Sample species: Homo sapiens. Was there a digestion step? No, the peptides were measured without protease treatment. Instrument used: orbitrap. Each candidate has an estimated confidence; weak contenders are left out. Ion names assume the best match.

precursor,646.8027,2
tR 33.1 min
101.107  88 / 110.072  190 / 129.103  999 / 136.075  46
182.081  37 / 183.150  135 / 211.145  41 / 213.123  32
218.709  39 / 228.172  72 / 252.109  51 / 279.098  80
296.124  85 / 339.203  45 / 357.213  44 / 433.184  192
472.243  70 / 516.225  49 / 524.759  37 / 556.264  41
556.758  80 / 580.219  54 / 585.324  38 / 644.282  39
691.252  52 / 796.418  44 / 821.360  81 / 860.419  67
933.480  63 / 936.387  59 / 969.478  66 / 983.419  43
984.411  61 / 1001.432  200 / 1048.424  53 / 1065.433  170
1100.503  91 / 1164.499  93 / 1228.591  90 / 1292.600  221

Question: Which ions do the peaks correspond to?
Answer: 1292.60 parent, 1001.43 y8-CH4SO, 433.18 y3, 110.07 Imm-H, 1065.43 y8, 1164.50 y9, 1100.50 y9-CH4SO, 101.11 a1, 296.12 y2, 821.36 y6, 279.10 y2-NH3, 228.17 b2, 472.24 b4, 860.42 b7, 933.48 b8-CH4SO, 936.39 y7, 580.22 y4, 691.25 y5-NH3, 252.11 internal HN, 136.08 Imm-Y, 339.20 b3-H2O, 796.42 b7-CH4SO, 357.21 b3, 556.26 b9 2+, 211.15 b2-NH3, 644.28 y5-CH4SO, 585.32 b5, 182.08 y1

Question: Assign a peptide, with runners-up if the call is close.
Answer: KVEDIQM(ox)HNY (99%)

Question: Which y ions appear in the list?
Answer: y1, y2, y3, y4, y6, y7, y8 and y9.

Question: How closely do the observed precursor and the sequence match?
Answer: A theoretical m/z of 646.8006 puts the error at +3.2 ppm.

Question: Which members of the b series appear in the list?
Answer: b2, b3, b4, b5, b7 and b9.